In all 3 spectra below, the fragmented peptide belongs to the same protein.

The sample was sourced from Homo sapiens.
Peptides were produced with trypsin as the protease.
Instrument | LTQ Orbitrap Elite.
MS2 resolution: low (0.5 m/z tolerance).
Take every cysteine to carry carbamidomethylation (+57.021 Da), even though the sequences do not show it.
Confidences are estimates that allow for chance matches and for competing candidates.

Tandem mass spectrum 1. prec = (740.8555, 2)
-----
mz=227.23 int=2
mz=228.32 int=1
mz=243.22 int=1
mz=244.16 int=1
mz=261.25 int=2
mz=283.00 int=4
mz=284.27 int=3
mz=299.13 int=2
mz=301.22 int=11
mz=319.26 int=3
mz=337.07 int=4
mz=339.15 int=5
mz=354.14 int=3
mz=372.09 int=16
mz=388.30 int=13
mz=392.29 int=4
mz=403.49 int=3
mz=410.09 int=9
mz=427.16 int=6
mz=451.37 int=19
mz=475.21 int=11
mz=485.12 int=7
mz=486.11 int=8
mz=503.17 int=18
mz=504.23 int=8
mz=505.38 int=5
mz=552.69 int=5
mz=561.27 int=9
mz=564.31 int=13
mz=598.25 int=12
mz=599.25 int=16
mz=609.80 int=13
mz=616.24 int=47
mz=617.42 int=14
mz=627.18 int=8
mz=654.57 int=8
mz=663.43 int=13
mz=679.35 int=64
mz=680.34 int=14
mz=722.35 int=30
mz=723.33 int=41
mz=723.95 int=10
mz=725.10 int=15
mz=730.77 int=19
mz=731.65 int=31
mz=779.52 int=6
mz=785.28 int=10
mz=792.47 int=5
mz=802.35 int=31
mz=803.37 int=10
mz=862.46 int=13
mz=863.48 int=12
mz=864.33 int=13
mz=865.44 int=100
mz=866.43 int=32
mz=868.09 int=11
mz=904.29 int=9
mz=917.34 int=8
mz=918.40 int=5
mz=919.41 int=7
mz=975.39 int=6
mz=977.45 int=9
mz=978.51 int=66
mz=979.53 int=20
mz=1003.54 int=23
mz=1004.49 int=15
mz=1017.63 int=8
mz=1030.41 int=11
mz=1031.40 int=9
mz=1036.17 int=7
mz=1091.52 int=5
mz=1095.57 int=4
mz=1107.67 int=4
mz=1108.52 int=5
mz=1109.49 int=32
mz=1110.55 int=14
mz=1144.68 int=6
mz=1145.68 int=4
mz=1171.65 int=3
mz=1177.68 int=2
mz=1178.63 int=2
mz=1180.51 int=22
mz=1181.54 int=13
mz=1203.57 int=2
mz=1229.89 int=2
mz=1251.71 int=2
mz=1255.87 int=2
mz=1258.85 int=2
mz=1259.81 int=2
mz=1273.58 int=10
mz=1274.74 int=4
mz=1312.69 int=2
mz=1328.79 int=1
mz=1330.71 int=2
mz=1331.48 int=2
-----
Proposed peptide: DGQAMLWDLNEGK[Label:2H(4)] (99%)
Ions assigned:
mz,ion
337.07,y3
451.37,y4
564.31,y5
679.35,y6
865.44,y7
978.51,y8
1109.49,y9
1180.51,y10
301.22,b3
372.09,b4
503.17,b5
616.24,b6
802.35,b7
917.34,b8
1030.41,b9
1273.58,b11
319.26,y3-18
1091.52,y9-18
283.00,b3-18
354.14,b4-18
485.12,b5-18
486.11,b5-17
598.25,b6-18
599.25,b6-17
785.28,b7-17
475.21,a5
731.65,precursor-18^2
504.23,b5 iso1
617.42,b6 iso1
680.34,y6 iso1
803.37,b7 iso1
866.43,y7 iso1
918.40,b8 iso1
979.53,y8 iso1
1031.40,b9 iso1
1110.55,y9 iso1
1181.54,y10 iso1
1274.74,b11 iso1

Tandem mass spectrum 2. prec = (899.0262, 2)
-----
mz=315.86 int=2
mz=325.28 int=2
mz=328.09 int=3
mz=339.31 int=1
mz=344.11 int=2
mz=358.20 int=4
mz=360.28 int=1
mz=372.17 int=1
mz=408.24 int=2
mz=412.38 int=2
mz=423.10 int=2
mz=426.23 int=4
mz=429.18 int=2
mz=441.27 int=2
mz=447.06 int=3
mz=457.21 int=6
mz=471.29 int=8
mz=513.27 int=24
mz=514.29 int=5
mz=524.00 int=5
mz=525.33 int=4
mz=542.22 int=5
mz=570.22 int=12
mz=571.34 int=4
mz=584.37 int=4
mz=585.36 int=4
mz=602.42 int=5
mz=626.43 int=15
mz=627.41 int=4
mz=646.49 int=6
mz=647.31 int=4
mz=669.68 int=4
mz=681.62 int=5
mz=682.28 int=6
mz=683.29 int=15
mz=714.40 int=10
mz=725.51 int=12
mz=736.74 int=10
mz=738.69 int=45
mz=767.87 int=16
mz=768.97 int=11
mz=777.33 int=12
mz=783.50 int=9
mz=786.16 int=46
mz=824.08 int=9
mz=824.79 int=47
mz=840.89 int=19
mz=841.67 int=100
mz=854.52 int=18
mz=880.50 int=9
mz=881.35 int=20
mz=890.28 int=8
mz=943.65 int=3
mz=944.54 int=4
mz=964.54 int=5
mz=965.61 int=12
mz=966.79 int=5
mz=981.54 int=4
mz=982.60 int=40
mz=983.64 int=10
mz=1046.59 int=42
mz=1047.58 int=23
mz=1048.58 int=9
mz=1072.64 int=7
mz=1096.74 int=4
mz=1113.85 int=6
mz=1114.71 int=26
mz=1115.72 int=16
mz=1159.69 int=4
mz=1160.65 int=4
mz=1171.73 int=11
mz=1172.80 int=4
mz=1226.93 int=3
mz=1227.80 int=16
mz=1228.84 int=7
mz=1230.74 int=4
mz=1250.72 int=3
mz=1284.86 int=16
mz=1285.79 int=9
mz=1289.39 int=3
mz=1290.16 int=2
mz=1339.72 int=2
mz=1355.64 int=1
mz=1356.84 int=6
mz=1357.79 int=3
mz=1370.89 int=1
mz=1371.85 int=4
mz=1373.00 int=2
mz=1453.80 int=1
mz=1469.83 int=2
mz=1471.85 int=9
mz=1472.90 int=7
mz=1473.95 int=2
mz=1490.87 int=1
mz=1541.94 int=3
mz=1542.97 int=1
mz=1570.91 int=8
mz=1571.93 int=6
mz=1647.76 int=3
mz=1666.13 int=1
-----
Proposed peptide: IIVDELK[Label:2H(4)]QEVISTSSK[Label:2H(4)] (99%)
Ions assigned:
mz,ion
325.28,y3
426.23,y4
513.27,y5
626.43,y6
725.51,y7
854.52,y8
982.60,y9
1114.71,y10
1227.80,y11
1356.84,y12
1471.85,y13
736.74,y13^2
1570.91,y14
786.16,y14^2
441.27,b4
570.22,b5
943.65,b8
1072.64,b9
1171.73,b10
1284.86,b11
1371.85,b12
1472.90,b13
824.08,b15^2
964.54,y9-18
965.61,y9-17
1096.74,y10-18
1541.94,b14-18
890.28,precursor-18^2
514.29,y5 iso1
571.34,b5 iso1
627.41,y6 iso1
966.79,y9-17 iso1
983.64,y9 iso1
1115.72,y10 iso1
1172.80,b10 iso1
1228.84,y11 iso1
1285.79,b11 iso1
1357.79,y12 iso1
1373.00,b12 iso1
1473.95,b13 iso1
1571.93,y14 iso1

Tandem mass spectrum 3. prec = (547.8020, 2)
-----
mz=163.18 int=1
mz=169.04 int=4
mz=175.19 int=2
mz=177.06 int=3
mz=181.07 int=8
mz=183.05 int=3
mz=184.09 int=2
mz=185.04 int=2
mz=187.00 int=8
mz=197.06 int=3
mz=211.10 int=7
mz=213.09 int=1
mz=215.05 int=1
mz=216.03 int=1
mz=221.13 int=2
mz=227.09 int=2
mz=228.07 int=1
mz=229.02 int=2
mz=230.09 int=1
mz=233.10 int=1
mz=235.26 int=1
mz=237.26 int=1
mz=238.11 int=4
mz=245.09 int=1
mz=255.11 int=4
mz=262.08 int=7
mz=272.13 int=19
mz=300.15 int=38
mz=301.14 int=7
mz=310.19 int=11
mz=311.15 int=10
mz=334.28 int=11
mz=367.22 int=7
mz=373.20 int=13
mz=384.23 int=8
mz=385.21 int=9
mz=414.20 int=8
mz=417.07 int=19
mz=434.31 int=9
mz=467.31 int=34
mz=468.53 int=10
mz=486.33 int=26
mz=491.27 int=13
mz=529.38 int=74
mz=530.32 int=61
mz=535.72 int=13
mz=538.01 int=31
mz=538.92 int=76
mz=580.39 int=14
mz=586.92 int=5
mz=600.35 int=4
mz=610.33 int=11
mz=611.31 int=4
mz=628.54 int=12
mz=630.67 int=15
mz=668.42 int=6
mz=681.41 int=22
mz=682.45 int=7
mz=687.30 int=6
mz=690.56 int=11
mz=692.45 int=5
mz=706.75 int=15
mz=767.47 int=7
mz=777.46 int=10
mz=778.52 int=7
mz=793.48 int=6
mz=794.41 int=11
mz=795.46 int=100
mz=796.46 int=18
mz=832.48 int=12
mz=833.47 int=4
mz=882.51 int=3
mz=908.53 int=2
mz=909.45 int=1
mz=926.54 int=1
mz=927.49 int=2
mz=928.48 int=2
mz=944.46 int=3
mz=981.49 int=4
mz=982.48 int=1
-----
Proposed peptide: LWNTLGVCK[Label:2H(4)] (99%)
Ions assigned:
mz,ion
467.31,y4
580.39,y5
681.41,y6
795.46,y7
981.49,y8
491.27,y8^2
300.15,b2
414.20,b3
944.46,b8
777.46,y7-18
610.33,b5-18
668.42,b6-17
767.47,b7-17
272.13,a2
600.35,a5
538.92,precursor-18^2
682.45,y6 iso1
796.46,y7 iso1
982.48,y8 iso1

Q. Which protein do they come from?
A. Small ribosomal subunit protein RACK1 (RACK1, P63244).

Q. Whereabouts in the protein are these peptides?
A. LWNTLGVCK (131-139), DGQAMLWDLNEGK (213-225), IIVDELKQEVISTSSK (265-280).

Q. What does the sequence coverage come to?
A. In residues: 38 of 317, or 12%.